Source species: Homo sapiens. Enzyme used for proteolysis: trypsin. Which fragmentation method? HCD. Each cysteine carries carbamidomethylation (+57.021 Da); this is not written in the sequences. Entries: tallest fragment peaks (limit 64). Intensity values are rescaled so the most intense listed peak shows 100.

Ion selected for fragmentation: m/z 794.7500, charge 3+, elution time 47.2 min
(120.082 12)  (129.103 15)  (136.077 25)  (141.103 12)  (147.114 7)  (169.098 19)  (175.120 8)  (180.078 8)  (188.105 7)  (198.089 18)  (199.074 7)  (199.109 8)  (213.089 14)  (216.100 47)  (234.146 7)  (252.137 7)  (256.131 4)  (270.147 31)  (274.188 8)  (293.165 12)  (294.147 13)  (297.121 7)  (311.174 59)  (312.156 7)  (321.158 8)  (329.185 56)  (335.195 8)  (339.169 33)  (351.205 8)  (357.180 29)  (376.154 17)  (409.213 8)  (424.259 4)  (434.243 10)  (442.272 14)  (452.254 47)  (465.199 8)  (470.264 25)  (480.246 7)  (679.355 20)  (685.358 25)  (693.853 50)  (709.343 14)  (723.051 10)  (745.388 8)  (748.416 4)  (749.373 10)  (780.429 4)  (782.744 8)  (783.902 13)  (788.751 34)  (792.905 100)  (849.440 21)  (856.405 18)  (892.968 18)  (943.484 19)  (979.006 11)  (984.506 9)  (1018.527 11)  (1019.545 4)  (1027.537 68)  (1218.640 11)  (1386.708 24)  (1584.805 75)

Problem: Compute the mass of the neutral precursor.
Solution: 2381.228 Da, which is the difference m/z − 1.00728 multiplied by 3.

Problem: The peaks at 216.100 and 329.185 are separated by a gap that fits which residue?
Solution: Observed difference: 113.085. Matching residue: leucine or isoleucine (L/I). Residue mass: 113.084.

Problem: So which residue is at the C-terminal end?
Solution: That is lysine (K).

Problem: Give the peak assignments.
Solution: 147.114 y1 +K; 234.146 y2 +S; 335.195 y3 +T; 709.343 y7; 856.405 y8 +F; 984.506 y9 +K; 1386.708 y13; 693.853 y13 2+; 1584.805 y15 +PT; 792.905 y15 2+; 849.440 y16 2+ +I; 892.968 y17 2+ +S; 943.484 y18 2+ +T; 979.006 y19 2+ +A; 1027.537 y20 2+ +P; 723.051 y21 3+ +L; 216.100 b2 +QS; 329.185 b3 +L; 685.358 b7; 129.103 y1-H2O; 783.902 y15-H2O 2+; 1018.527 y20-H2O 2+; 198.089 b2-H2O; 199.074 b2-NH3; 311.174 b3-H2O; 312.156 b3-NH3; 409.213 b4-NH3; 480.246 b5-NH3; 780.429 b8-H2O; 188.105 a2; 788.751 p-H2O 3+; 141.103 int(PA-CO); 169.098 int(PA); 199.109 int(PT); 252.137 int(PAT-H2O); 256.131 int(PAS); 270.147 int(PAT); 357.180 int(PATS); 434.243 int(ASFK); 470.264 int(PATSI); 120.082 imm(F)

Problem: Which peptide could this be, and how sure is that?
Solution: QSLPATSIPTPASFKFGTSETSK
Confidence: 0.99